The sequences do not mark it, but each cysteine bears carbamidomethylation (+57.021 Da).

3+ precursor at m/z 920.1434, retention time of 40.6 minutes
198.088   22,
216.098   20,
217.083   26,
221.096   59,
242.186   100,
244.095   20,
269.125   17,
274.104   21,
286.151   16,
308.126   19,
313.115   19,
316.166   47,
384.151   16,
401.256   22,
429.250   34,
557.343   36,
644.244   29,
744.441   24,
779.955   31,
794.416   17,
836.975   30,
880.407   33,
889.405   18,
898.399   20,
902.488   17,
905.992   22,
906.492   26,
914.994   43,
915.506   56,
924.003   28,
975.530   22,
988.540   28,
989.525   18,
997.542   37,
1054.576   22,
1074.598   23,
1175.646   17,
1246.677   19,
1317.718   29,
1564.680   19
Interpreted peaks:
221.096 → y2
308.126 → y3
242.186 → b2
557.343 → b5
744.441 → b14^2
779.955 → b15^2
836.975 → b16^2
924.003 → b18^2
997.542 → b19^2
914.994 → b18-H2O^2
915.506 → b18-NH3^2
988.540 → b19-H2O^2
198.088 → internal GAS-H2O
216.098 → internal GAS
217.083 → internal TD
244.095 → internal DGA
274.104 → internal TDG
316.166 → internal PAF
429.250 → internal PAFI
What it could be: {"LKPAFIKPYGTVTAANSSFLTDGASAM": 0.90}
Chemical formula: C125H196N30O38S
Theoretical neutral mass: 2757.4048 Da
Explained intensity: 61%
Source protein: Trifunctional enzyme subunit beta, mitochondrial (HADHB, P55084)
Measured neutral mass: 2757.408 Da
Termini: one end was not made by the enzyme

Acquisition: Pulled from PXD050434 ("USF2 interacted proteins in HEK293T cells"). Sample: Homo sapiens. Protease for the digest: trypsin. The instrument was Orbitrap Exploris 240, and the fragmentation method was HCD.